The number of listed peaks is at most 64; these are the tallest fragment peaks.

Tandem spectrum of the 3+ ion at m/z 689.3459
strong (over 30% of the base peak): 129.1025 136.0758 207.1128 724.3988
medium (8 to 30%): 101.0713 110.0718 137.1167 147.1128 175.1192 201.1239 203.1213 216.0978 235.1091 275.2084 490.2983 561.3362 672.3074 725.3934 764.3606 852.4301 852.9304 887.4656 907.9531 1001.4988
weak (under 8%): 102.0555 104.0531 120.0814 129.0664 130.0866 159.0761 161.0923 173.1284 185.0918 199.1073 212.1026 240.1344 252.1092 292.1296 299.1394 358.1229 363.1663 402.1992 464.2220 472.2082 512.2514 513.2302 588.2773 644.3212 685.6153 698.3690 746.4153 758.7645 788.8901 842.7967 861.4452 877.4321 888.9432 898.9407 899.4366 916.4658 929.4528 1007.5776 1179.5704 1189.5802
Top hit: AYQTGKDISTNYYASQKK
Confidence: almost certain
Next best: n/a
Modified residues: none | Elemental formula: C91H140N24O31 | Calculated monoisotopic mass: 2065.0116 Da | Precursor error: +2.0 ppm | Explained intensity: 71%
Assigned peaks: 147.11 is y1 | 275.21 is y2 | 490.30 is y4 | 561.34 is y5 | 724.40 is y6 | 887.47 is y7 | 1001.50 is y8 | 1189.58 is y10 | 852.43 is y15 2+ | 916.47 is y16 2+ | 235.11 is b2 | 363.17 is b3 | 464.22 is b4 | 764.36 is b7 | 877.43 is b8 | 1179.57 is b11 | 129.10 is y1-H2O | 130.09 is y1-NH3 | 907.95 is y16-NH3 2+ | 207.11 is a2 | 159.08 is TG internal | 173.13 is IS-CO internal | 201.12 is IS internal | 216.10 is TN internal | 292.13 is YQ internal | 402.20 is TGKD internal | 101.07 is immonium Q | 136.08 is immonium Y | 852.93 is y15 2+ M+1

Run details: Material from Homo sapiens was analysed. The sample: strain: MCF-7; material: cell lysate; method: SILAC, Q Exactive; silac pair: MCF-7 vs MCF-7 control. Fragmentation method: HCD.